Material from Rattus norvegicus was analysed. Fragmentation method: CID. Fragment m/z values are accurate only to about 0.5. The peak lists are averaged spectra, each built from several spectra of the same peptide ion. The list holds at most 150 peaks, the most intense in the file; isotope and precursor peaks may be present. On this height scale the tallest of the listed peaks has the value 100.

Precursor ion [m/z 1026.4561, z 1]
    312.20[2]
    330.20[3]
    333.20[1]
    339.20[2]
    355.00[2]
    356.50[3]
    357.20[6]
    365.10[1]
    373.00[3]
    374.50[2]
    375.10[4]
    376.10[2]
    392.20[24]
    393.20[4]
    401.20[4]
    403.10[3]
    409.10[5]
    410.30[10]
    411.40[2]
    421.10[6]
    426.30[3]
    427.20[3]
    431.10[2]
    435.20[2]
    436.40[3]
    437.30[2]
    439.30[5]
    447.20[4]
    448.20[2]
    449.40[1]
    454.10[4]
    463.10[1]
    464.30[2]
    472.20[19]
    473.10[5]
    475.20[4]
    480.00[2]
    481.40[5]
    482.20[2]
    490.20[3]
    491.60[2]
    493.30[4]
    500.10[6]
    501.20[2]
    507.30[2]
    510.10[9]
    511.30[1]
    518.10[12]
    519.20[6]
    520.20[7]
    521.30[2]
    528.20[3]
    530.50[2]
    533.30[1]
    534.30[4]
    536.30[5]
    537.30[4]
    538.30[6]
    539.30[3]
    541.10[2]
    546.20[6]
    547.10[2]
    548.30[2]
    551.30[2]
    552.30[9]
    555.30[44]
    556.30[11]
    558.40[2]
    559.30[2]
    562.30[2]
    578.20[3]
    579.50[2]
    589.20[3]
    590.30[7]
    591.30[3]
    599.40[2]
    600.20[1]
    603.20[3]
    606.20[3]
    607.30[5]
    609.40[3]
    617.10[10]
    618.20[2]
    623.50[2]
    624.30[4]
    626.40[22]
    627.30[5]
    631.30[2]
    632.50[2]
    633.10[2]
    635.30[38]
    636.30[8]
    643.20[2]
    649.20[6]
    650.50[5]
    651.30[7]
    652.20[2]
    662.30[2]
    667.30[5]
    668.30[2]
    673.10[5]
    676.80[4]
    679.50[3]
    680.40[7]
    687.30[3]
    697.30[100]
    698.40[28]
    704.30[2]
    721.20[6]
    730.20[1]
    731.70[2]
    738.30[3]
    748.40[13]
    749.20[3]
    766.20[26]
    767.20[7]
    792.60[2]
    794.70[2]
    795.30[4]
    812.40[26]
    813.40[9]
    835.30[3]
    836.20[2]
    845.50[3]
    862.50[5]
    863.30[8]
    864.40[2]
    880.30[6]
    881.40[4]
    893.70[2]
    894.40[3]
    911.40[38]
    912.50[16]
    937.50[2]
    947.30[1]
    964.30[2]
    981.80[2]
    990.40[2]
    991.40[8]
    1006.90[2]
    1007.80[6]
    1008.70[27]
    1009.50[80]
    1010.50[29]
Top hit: DVDAAYMNK (99%)
PTMs: none
Chemical formula: C43H67N11O16S
Monoisotopic mass: 1025.4488 Da
Order not shown by the fragments: N8-K9
Assignments:
392.20: y3+
555.30: y4+
626.40: y5+
697.30: y6+
812.40: y7+
911.40: y8+
472.20: b5+
635.30: b6+
766.20: b7+
748.40: b7-H2O+
1009.50: precursor-NH3+
393.20: y3+ iso1
473.10: b5+ iso1
556.30: y4+ iso1
627.30: y5+ iso1
636.30: b6+ iso1
698.40: y6+ iso1
767.20: b7+ iso1
813.40: y7+ iso1
912.50: y8+ iso1